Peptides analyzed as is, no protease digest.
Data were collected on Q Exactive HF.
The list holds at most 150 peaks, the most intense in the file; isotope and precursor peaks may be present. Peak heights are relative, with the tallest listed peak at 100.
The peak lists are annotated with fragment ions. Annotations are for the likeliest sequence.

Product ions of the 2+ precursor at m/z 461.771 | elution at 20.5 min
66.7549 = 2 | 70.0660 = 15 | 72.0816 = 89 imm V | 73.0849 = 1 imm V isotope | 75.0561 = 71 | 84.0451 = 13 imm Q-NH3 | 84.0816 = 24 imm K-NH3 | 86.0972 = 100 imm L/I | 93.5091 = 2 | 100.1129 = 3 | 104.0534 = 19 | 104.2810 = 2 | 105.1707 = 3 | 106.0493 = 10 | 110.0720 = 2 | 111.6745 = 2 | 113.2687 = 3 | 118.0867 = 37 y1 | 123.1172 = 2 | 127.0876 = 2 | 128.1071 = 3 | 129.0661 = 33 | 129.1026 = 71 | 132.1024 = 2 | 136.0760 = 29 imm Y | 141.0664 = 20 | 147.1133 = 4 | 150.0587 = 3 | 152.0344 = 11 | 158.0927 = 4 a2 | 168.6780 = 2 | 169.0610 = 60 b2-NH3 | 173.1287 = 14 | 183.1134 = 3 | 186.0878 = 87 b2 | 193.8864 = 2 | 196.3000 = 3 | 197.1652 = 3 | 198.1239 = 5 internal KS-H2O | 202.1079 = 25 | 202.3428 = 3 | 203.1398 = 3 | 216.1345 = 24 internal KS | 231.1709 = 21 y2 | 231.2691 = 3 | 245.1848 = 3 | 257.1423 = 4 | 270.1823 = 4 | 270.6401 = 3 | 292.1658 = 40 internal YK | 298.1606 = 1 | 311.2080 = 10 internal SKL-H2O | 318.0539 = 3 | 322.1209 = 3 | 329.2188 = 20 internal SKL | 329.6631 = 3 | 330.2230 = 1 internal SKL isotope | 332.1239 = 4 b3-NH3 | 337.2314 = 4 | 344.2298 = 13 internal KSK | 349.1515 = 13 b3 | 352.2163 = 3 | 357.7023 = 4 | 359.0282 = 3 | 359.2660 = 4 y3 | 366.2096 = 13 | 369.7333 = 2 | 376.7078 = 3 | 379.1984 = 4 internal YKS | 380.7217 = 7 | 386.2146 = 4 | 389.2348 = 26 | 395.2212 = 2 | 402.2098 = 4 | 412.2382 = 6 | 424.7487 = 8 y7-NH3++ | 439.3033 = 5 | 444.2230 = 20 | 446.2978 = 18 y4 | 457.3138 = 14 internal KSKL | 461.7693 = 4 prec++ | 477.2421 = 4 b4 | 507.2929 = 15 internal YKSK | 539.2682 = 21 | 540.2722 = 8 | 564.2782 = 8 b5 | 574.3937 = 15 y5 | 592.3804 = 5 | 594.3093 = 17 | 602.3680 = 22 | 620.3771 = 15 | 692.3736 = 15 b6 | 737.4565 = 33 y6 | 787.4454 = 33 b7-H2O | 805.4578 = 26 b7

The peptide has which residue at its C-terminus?
V, valine.

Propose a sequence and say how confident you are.
GQYKSKLV (confidence 0.99)